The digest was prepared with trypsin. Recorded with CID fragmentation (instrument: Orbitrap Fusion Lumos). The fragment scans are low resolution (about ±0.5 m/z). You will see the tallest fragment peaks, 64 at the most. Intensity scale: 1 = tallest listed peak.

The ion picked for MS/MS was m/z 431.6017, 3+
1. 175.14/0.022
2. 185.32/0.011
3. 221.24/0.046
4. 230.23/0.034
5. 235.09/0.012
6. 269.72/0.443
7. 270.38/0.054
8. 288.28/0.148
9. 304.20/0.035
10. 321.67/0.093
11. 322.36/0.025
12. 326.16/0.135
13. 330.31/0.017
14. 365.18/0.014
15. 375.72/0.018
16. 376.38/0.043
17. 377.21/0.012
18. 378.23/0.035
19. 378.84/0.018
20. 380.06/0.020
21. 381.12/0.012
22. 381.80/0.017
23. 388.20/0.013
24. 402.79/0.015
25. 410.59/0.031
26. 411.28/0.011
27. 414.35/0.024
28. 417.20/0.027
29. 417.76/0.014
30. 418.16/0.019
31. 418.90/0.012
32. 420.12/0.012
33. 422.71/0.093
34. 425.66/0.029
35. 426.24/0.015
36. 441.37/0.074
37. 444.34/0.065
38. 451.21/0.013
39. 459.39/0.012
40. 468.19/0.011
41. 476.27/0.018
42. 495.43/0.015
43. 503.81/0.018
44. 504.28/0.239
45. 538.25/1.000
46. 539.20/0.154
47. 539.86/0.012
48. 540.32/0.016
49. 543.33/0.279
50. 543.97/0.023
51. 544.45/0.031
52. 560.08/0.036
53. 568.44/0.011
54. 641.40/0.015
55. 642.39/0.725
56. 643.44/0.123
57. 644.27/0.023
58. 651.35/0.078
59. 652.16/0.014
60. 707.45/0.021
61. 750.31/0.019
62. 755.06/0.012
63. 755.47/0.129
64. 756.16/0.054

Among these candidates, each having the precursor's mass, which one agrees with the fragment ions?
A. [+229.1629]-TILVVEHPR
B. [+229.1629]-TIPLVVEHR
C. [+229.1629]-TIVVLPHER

The answer is [+229.1629]-TIVVLPHER, option C.

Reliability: near certain, 99%
Fragment matches: 175.14: y1 +R, 304.20: y2 +E, 221.24: y3(2+) +H, 538.25: y4 +P, 269.72: y4(2+), 651.35: y5 +L, 326.16: y5(2+), 444.34: b2 +[+229.1629]-TI, 543.33: b3 +V, 642.39: b4 +V, 755.47: b5 +L, 378.23: b5(2+), 321.67: b4(2+) or y8(3+), 539.20: y4 isotope, 643.44: b4 isotope, 652.16: y5 isotope